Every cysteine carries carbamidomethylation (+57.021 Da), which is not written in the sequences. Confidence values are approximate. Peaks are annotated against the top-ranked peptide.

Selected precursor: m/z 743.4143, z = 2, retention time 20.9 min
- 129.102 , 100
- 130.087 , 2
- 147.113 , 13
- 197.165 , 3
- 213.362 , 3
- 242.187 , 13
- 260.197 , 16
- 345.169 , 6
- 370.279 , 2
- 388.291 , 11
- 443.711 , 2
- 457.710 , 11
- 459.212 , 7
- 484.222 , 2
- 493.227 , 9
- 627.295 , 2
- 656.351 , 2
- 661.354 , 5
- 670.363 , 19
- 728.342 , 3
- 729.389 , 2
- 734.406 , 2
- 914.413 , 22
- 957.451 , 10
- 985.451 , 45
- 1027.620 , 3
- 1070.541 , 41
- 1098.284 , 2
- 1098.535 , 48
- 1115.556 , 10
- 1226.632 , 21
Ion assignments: y1+ +K 147.113, y2+ +I 260.197, y3+ +K 388.291, y10+ 1027.620, b3+ +MGR 345.169, b4+ +N 459.212, b6+ +PA 627.295, b7+ +T 728.342, b9+ +GE 914.413, b9++ 457.710, b10+ +A 985.451, b10++ 493.227, b11+ +I 1098.535, b12+ +K 1226.632, b13++ +I 670.363, y1-H2O+ 129.102, y1-NH3+ 130.087, y2-H2O+ 242.187, y3-H2O+ 370.279, b10-H2O++ 484.222, b13-H2O++ 661.354, a10+ 957.451, a11+ 1070.541, prec-H2O++ 734.406
Proposed sequence: MGRNPATGEAIKIK [0.99]
Modified residues: none; Molecular formula: C63H112N20O19S; Theoretical neutral mass: 1484.8133 Da; Precursor mass error: +0.5 ppm; Bond coverage: 9 of 13

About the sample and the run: Source species: Hyphomicrobium sp. MC8b. Recorded for this sample: strain: MC8b; material: cells; medium: mineral minimal medium; time: exponential phase; genome: PRJEB40967. The peptides come from proteins digested with trypsin. MS/MS acquired on Q Exactive HF.